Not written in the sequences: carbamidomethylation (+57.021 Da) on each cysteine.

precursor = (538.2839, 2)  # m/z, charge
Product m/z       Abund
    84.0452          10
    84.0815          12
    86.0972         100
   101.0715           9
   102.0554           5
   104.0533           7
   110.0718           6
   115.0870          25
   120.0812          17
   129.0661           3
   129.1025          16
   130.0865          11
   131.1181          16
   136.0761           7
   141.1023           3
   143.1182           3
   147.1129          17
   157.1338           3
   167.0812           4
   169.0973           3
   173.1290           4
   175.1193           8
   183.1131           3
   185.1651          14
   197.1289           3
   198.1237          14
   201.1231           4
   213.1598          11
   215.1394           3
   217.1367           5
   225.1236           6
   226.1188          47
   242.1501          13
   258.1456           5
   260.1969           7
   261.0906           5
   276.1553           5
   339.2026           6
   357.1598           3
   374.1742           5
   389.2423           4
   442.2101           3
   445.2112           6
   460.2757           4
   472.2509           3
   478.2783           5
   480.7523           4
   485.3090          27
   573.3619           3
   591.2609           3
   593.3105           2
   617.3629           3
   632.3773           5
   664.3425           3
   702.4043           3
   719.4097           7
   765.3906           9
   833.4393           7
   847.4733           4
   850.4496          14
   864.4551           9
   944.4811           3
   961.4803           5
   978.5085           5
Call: PQMSFPQLK
Conf.: secure
Also possible: none
Elemental formula: C49H78N12O13S
Monoisotopic mass: 1074.5532 Da
Precursor error: +0.0 ppm
Backbone bonds with an ion: 7 of 8
Neutral mass: 1074.553 Da
Order not shown by the fragments: P6-Q7
Assigned peaks: 147.1129 y1 +K, 260.1969 y2 +L, 485.3090 y4 +PQ, 632.3773 y5 +F, 719.4097 y6 +S, 850.4496 y7 +M, 978.5085 y8 +Q, 226.1188 b2 +PQ, 357.1598 b3 +M, 591.2609 b5 +SF, 129.1025 y1-H2O, 130.0865 y1-NH3, 961.4803 y8-NH3, 480.7523 y8-H2O++, 198.1237 a2, 242.1501 int. QL, 339.2026 int. PQL, 84.0452 Q-NH3 immonium, 84.0815 K-NH3 immonium, 86.0972 L/I immonium, 101.0715 Q immonium, 104.0533 M immonium, 120.0812 F immonium

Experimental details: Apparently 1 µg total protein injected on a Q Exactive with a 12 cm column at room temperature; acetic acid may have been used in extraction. Proteolysis: trypsin. Fragmentation technique: HCD.